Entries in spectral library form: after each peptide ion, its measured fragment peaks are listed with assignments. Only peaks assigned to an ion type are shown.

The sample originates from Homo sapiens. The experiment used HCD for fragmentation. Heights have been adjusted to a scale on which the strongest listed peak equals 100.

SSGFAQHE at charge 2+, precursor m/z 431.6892
110.072	24	imm(H)
120.081	32	imm(F)
147.077	80	a2
157.062	21	b2-H2O
175.072	46	b2
177.103	23	GF-CO internal
205.098	6	GF internal
214.083	25	b3-H2O
232.093	13	b3
267.110	10	y2-H2O
285.120	100	y2
316.146	5	y5++
337.162	14	AQH internal
351.167	5	a4
379.165	4	b4
395.167	13	y3-H2O
396.152	17	y3-NH3
413.180	6	y3
422.684	11	precursor-H2O++
466.206	4	y4-H2O
484.217	71	y4
631.286	27	y5
688.306	96	y6
775.341	11	y7
Match confidence: 0.99